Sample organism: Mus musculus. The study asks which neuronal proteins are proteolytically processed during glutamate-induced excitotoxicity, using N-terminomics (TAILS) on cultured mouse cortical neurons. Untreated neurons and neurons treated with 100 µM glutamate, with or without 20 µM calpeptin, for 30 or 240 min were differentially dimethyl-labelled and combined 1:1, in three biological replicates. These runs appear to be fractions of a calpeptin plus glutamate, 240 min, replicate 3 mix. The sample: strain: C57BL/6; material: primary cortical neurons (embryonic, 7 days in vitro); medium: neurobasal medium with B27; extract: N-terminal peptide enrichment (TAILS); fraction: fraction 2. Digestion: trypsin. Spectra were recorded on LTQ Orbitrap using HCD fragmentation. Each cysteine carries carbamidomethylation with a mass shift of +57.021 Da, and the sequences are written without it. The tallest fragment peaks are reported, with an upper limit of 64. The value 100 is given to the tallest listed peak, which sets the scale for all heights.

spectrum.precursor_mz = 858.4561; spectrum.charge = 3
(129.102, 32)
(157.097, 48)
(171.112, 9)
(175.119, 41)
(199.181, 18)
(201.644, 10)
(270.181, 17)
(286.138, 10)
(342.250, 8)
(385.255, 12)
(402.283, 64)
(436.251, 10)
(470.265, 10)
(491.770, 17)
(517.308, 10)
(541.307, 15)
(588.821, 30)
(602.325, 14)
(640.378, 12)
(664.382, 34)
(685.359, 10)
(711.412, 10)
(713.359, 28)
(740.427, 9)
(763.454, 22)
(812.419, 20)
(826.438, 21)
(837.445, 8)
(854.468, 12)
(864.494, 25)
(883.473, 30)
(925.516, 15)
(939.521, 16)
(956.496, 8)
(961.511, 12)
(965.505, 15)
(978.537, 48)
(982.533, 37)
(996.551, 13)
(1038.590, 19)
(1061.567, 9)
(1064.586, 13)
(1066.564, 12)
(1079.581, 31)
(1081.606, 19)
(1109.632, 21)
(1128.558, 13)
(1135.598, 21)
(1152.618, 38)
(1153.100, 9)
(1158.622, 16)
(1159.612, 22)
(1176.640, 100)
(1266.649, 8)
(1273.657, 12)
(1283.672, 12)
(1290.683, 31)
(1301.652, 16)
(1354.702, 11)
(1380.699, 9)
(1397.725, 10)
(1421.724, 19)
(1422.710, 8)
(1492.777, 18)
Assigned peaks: {"175.12": "y1", "402.28": "y3", "201.64": "y3^2", "517.31": "y4", "664.38": "y5", "763.45": "y6", "864.49": "y7", "978.54": "y8", "602.33": "y10^2", "470.27": "b5", "541.31": "b6", "939.52": "b9", "1038.59": "b10", "1109.63": "b11", "385.26": "y3-17", "961.51": "y8-17", "199.18": "a2", "286.14": "int. IGD"}
Sequences that fit:
* LIGDAAK(+28.03)NQVAM(+15.99)NPQNTVFDAK(+28.03)R (confidence 0.80)
Precursor neutral mass: 2572.346 Da